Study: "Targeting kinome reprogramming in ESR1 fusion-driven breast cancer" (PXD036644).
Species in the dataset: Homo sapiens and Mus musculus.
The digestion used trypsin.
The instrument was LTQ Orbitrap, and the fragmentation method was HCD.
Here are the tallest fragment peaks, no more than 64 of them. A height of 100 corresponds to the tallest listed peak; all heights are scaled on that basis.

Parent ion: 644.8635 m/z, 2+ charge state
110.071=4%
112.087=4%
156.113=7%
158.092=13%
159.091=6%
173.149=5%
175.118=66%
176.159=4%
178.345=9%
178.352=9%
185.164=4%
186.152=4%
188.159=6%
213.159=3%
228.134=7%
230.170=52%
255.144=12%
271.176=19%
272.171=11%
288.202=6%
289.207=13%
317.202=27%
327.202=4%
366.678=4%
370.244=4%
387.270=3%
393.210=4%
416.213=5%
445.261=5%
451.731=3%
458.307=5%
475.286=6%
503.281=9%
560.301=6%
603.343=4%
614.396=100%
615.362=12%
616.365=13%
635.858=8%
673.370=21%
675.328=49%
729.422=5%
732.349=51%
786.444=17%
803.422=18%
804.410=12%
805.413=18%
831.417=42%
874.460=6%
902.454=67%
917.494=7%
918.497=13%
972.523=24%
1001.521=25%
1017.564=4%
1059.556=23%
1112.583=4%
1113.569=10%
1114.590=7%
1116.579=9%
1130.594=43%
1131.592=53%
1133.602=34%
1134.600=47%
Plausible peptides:
1. [TMT6plex]-SWGDGVAVLR (0.99)
Modifications: a TMT 6/10/11-plex tag on the N-terminus; Chemical formula: C55[13C]4H94N15[15N]O16; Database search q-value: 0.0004; Protein: Carnitine O-palmitoyltransferase 2, mitochondrial (CPT2, P23786); Protein positions: 373-382; Organism: Homo sapiens; Precursor neutral mass: 1287.712 Da; Cleavage: one end was not made by the enzyme
Ion assignments:
mz,ion
112.087,imm. R-NH3
158.092,y1-NH3
159.091,imm. W
175.118,y1
185.164,internal VL-CO
213.159,internal VL
228.134,internal GVA
230.170,intact tag
271.176,y2-NH3
288.202,y2
289.207,a1
317.202,b1
327.202,internal GVAV
370.244,y3-NH3
387.270,y3
458.307,y4
475.286,a2
503.281,b2
560.301,b3
614.396,y6
635.858,p-H2O^2+
675.328,b4
729.422,y7
732.349,b5
786.444,y8
803.422,a6
831.417,b6
874.460,a7
902.454,b7
972.523,y9
1001.521,b8